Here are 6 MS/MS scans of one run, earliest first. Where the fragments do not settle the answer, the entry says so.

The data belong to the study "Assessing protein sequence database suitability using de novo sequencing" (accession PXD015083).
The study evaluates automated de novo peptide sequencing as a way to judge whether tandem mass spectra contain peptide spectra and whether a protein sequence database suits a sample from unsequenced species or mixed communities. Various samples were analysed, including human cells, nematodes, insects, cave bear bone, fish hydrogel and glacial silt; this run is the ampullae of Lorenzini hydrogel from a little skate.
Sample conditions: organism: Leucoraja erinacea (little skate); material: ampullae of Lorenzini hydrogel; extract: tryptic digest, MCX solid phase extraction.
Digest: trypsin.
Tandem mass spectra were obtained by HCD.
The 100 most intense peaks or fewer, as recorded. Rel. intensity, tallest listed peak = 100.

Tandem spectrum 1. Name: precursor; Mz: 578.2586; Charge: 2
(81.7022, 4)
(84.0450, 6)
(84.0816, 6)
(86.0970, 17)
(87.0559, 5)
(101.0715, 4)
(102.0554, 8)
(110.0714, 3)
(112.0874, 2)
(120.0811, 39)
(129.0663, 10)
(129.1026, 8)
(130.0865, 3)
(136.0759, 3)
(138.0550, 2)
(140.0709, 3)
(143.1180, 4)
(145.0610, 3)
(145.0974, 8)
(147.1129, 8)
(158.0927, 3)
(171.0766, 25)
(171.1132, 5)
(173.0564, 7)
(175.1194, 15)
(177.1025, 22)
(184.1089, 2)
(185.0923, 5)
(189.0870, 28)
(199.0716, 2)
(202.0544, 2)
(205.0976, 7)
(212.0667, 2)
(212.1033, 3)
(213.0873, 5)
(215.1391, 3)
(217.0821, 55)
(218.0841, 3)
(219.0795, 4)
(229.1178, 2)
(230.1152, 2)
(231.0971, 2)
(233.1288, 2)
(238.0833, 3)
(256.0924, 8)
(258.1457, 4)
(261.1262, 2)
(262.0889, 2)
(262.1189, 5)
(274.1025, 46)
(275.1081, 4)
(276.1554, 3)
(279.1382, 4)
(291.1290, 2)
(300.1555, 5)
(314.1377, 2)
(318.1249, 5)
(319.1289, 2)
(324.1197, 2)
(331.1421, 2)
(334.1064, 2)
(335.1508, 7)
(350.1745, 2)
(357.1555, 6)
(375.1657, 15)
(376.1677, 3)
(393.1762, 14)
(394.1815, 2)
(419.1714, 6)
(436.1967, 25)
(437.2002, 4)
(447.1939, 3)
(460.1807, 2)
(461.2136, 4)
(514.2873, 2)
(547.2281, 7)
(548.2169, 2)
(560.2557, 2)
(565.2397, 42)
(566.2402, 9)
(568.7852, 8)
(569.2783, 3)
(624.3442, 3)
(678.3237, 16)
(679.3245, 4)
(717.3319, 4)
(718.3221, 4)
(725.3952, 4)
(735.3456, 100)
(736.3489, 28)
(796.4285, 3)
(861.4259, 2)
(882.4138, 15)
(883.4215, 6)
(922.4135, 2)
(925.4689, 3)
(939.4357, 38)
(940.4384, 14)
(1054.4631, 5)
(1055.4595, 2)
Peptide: no confident match
Observed mass: 1154.503 Da

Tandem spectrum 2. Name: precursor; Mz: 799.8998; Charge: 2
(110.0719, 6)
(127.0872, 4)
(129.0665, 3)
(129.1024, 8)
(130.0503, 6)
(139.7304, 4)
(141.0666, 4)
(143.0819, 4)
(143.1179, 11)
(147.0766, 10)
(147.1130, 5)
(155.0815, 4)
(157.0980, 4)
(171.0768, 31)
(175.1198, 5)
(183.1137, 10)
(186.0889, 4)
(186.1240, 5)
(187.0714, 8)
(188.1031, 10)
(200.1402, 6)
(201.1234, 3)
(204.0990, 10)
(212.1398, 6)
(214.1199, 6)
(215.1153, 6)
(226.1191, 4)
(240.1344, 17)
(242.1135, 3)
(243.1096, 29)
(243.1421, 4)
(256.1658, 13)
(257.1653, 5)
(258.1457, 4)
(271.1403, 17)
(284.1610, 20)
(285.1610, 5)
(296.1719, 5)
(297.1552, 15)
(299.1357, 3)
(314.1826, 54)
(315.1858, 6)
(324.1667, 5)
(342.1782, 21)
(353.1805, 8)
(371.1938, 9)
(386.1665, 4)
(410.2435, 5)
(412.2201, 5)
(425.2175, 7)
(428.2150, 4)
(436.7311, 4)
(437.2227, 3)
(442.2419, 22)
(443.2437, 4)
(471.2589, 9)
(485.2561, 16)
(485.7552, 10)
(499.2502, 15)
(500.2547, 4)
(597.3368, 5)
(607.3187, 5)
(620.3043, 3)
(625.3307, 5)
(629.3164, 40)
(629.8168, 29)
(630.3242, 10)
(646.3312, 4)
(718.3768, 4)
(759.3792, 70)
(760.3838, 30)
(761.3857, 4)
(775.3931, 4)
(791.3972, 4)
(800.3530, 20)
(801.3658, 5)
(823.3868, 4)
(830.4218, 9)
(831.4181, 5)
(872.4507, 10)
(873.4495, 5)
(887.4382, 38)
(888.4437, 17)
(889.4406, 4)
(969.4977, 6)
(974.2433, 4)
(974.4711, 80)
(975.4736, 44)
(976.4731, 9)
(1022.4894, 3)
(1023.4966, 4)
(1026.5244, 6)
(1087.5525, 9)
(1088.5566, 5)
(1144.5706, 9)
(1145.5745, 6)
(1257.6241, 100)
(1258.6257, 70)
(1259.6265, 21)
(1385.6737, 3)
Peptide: GGVGAP[Oxidation]GISGAP[Oxidation]GFP[Oxidation]GPR
ID confidence: medium
Could also be: n/a
Observed mass: 1597.785 Da
Fragment annotation: 1257.6241: y13, 974.4711: y10, 759.3792: y7, 1258.6257: y13 M+1, 314.1826: a5, 975.4736: y10 M+1, 629.3164: y13^2, 887.4382: y9, 171.0768: int P[Oxidation]G, 760.3838: y7 M+1, 629.8168: y13^2 M+1, 442.2419: y4, 342.1782: b5, 1259.6265: y13 M+2, 284.1610: int P[Oxidation]GI, 888.4437: y9 M+1, 240.1344: int GIS-H2O, 271.1403: b4, 499.2502: int P[Oxidation]GISGA, 630.3242: y13^2 M+2, 183.1137: int IS-H2O, 976.4731: y10 M+2, 1144.5706: y12, 371.1938: int P[Oxidation]GIS, 830.4218: y8, 1087.5525: y11, 129.1024: int GV-CO, 425.2175: y4-NH3, 1145.5745: y12 M+1, 315.1858: a5 M+1, 214.1199: b3, 607.3187: b8-H2O, 831.4181: y8 M+1, 324.1667: b5-H2O, 597.3368: a8, 186.1240: a3, 625.3307: b8, 1088.5566: y11 M+1, 175.1198: y1, 500.2547: int P[Oxidation]GISGA M+1, 646.3312: y6, 157.0980: int GV, 443.2437: y4 M+1, 889.4406: y9 M+2, 127.0872: int GP-CO, 155.0815: int GP, 258.1457: int GIS, 143.0819: int P[Oxidation]G-CO, 761.3857: y7 M+2, 428.2150: int P[Oxidation]GISG, 201.1234: int IS, 620.3043: y13-H2O^2, 1385.6737: y15, 299.1357: int GAP[Oxidation]G, 129.0665: int GA, 242.1135: int GAP[Oxidation]

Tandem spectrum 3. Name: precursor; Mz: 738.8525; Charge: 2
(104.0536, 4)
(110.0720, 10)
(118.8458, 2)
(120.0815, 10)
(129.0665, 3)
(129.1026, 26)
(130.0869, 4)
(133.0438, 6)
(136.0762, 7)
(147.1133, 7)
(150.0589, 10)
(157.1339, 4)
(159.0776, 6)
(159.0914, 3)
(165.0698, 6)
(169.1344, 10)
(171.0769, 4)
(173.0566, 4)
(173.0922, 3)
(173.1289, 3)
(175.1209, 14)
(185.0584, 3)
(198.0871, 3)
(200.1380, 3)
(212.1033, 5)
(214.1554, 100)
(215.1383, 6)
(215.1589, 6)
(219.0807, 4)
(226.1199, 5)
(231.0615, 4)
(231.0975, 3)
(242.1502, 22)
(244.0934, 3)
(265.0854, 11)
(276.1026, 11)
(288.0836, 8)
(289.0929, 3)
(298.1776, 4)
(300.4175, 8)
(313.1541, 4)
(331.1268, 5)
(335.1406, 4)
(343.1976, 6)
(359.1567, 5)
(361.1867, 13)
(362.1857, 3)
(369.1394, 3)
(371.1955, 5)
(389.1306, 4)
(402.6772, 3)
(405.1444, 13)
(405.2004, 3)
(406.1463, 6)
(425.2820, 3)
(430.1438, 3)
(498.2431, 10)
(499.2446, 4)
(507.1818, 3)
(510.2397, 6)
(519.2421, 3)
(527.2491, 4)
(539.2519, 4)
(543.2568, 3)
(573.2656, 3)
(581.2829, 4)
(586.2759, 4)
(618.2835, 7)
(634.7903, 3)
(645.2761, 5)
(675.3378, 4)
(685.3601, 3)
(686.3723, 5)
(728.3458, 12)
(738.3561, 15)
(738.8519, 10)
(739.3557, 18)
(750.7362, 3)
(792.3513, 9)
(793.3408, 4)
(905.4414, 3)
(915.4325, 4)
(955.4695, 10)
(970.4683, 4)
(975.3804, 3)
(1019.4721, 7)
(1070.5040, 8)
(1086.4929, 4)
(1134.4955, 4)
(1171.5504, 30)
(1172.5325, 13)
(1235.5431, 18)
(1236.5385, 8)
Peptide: [Carbamidomethyl]-AITDNLFM[Oxidation]HGER
ID confidence: fairly high
Could also be: n/a
Matched intensity: 49%
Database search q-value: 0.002
Observed mass: 1475.690 Da
Fragment annotation: 214.1554: a2, 1171.5504: y10-CH4SO, 242.1502: b2, 1235.5431: y10, 175.1209: y1, 361.1867: y3, 728.3458: y6-CH4SO, 498.2431: y4, 120.0815: F immonium, 738.8519: precursor^2, 110.0720: H immonium, 792.3513: y6, 1070.5040: y9-CH4SO, 1236.5385: y10 M+1, 1019.4721: y8, 618.2835: y10^2, 510.2397: y8^2, 215.1589: a2 M+1, 343.1976: b3, 645.2761: y5, 331.1268: int TDN, 581.2829: y5-CH4SO, 1134.4955: y9, 499.2446: y4 M+1, 104.0536: M immonium, 586.2759: y10-CH4SO^2, 685.3601: b6, 905.4414: y7, 129.0665: b1

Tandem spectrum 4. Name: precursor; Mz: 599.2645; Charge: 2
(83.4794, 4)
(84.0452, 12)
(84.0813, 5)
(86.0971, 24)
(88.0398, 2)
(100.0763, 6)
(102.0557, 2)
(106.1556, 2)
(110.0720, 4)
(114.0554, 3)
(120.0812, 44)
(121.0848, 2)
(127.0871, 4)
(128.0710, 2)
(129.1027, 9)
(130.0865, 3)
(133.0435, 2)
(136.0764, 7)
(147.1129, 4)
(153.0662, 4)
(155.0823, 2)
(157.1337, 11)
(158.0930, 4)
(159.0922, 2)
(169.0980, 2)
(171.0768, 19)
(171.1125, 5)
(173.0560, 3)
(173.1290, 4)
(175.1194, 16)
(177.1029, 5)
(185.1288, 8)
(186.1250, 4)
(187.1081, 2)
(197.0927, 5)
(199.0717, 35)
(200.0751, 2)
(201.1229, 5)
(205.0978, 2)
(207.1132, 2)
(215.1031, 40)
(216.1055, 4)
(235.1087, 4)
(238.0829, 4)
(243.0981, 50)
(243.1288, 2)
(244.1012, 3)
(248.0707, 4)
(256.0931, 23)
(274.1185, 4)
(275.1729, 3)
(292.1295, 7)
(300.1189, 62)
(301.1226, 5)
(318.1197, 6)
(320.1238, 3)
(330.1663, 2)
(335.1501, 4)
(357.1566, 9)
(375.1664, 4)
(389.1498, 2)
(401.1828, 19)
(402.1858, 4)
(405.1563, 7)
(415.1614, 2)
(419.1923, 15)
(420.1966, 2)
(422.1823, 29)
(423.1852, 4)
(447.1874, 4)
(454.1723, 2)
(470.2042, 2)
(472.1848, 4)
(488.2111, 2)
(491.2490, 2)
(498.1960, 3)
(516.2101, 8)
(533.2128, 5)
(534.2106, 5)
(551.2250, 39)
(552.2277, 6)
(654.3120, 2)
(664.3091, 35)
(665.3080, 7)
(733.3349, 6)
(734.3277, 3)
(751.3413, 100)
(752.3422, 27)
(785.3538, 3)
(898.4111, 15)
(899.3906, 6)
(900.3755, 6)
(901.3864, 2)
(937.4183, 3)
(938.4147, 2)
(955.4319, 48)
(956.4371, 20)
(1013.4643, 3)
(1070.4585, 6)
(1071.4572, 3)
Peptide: [Delta:H(2)C(2)]-TDGFSLDTC[Carbamidomethyl]R
ID confidence: fairly high
Could also be: n/a
Matched intensity: 68%
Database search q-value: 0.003
Observed mass: 1196.514 Da
Fragment annotation: 751.3413: y6, 300.1189: b3, 243.0981: b2, 955.4319: y8, 120.0812: F immonium, 215.1031: a2, 551.2250: y4, 664.3091: y5, 752.3422: y6 M+1, 86.0971: L/I immonium, 956.4371: y8 M+1, 175.1194: y1, 419.1923: a4, 898.4111: y7, 516.2101: b5-H2O, 292.1295: int GFS, 665.3080: y5 M+1, 100.0763: a1, 1070.4585: y9, 552.2277: y4 M+1, 318.1197: y2-NH3, 733.3349: y6-H2O, 177.1029: int GF-CO, 301.1226: b3 M+1, 201.1229: int SL, 533.2128: y4-H2O, 173.1290: int SL-CO, 216.1055: a2 M+1, 335.1501: y2, 274.1185: int GFS-H2O, 235.1087: int FS, 447.1874: b4, 158.0930: y1-NH3, 1071.4572: y9 M+1, 244.1012: b2 M+1, 320.1238: int DGF, 173.0560: int DG, 937.4183: y8-H2O, 938.4147: y8-H2O M+1, 133.0435: C(cam) immonium, 420.1966: a4 M+1, 88.0398: D immonium, 121.0848: F immonium M+1, 330.1663: int LDT, 205.0978: int GF, 128.0710: b1, 207.1132: int FS-CO

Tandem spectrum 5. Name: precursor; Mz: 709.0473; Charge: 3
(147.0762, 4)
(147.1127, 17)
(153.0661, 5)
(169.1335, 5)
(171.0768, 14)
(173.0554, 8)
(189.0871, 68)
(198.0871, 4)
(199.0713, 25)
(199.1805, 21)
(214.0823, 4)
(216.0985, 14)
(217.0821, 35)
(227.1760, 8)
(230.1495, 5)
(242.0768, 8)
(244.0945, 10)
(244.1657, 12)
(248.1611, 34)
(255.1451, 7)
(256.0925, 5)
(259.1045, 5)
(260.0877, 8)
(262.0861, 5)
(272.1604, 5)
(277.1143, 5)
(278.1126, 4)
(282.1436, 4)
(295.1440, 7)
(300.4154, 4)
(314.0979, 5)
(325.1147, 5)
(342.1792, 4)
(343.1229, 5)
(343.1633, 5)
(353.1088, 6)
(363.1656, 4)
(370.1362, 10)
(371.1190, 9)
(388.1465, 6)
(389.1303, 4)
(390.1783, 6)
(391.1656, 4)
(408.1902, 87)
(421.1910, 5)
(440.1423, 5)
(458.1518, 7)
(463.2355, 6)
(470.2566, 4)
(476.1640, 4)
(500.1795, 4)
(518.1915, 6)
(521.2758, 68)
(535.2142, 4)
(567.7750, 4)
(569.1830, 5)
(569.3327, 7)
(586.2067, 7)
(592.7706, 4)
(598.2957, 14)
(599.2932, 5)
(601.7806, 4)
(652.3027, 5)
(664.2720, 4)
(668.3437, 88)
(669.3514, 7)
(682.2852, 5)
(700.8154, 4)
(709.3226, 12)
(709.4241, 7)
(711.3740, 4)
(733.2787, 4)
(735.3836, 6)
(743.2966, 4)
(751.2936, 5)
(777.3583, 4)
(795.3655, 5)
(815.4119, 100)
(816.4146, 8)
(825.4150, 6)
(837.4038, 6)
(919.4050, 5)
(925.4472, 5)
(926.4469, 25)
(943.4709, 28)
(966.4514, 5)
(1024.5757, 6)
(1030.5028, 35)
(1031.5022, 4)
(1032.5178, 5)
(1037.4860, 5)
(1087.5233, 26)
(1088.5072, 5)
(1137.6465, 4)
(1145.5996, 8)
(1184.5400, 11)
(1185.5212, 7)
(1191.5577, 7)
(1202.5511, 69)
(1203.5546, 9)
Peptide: IINEVKPTEIYNLGAQSHV
ID confidence: medium
Could also be: n/a
Observed mass: 2124.120 Da
Fragment annotation: 199.1805: a2, 598.2957: y6, 227.1760: b2, 255.1451: y2, 569.3327: b5, 1024.5757: b9, 825.4150: y8, 711.3740: y7, 342.1792: y3, 470.2566: b4, 1137.6465: b10

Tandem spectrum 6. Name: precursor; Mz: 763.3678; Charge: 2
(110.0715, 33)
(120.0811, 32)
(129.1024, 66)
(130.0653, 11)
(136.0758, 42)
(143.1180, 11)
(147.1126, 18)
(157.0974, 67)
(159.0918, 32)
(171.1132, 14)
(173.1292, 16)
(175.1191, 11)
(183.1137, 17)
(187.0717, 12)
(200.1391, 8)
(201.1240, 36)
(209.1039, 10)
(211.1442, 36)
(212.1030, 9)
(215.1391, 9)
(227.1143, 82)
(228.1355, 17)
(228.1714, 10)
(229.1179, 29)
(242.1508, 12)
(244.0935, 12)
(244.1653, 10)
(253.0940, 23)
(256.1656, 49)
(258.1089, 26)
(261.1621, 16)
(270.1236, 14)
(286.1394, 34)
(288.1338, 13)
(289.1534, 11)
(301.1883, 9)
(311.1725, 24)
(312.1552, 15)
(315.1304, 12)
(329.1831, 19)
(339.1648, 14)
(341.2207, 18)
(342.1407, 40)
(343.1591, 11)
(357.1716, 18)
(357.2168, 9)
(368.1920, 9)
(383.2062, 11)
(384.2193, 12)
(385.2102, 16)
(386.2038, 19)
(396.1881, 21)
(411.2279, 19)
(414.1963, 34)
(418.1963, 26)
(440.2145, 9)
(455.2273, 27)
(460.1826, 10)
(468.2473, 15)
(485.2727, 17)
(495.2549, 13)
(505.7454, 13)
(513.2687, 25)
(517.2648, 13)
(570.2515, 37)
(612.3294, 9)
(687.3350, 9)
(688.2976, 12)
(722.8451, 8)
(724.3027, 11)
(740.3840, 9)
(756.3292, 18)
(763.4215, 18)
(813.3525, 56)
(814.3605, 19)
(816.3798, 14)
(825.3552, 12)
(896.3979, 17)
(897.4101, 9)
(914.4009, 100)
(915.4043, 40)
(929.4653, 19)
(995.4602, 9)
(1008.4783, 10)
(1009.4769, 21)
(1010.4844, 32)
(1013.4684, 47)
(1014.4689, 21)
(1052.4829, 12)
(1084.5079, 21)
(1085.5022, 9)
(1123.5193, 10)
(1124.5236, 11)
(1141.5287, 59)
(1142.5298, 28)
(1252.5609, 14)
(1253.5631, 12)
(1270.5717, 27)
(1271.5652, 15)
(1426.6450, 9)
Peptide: VGVEGAVTGWDLDHA
ID confidence: high
Could also be: n/a
Matched intensity: 63%
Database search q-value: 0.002
Observed mass: 1524.721 Da
Fragment annotation: 914.4009: y8, 227.1143: y2, 157.0974: b2, 129.1024: a2, 1141.5287: y11, 813.3525: y7, 256.1656: b3, 1013.4684: y9, 915.4043: y8 M+1, 342.1407: y3, 570.2515: y5, 201.1240: int VT, 286.1394: int GVE, 110.0715: H immonium, 159.0918: W immonium, 229.1179: int VE, 1142.5298: y11 M+1, 455.2273: y4, 1270.5717: y12, 258.1089: int EGA, 513.2687: b6, 253.0940: int DH, 1084.5079: y10, 1014.4689: y9 M+1, 814.3605: y7 M+1, 329.1831: int GAVT, 756.3292: y6, 228.1355: int GAV, 183.1137: int VT-H2O, 485.2727: a6, 896.3979: y8-H2O, 173.1292: int VT-CO, 385.2102: b4, 1271.5652: y12 M+1, 1252.5609: y12-H2O, 171.1132: int AV, 495.2549: b6-H2O, 187.0717: int EG, 1253.5631: y12-H2O M+1, 343.1591: int GVEG, 143.1180: int AV-CO, 1124.5236: y11-H2O M+1, 1123.5193: y11-H2O, 460.1826: int TGWD, 209.1039: y2-H2O, 228.1714: a3, 995.4602: y9-H2O, 1085.5022: y10 M+1, 612.3294: b7